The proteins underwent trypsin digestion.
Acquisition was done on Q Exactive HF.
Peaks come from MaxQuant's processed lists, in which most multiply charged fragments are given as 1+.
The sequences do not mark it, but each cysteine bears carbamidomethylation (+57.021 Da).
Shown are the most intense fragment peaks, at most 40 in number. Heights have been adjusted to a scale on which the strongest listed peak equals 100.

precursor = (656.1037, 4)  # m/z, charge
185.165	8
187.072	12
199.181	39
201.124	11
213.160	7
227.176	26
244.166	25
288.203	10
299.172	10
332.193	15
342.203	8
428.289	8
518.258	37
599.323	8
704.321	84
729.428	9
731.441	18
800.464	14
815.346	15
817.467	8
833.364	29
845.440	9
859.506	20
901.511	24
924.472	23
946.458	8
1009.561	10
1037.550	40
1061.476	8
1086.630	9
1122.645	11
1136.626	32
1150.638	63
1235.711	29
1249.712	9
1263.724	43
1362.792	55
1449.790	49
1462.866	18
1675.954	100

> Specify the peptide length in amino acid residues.
A total of 24 residues.

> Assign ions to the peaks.
185.165 int(IV-CO); 187.072 int(EG); 199.181 a2; 201.124 y2-NH3; 213.160 int(IV); 227.176 b2; 332.193 y3; 518.258 y5; 704.321 y7; 833.364 y8; 859.506 b7; 946.458 y9; 1061.476 y10; 1122.645 a10; 1150.638 b10; 1263.724 b11; 1362.792 b12; 1675.954 b15

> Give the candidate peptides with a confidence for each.
ILFSELRPGHIVVVDIEGEGENAK, 99%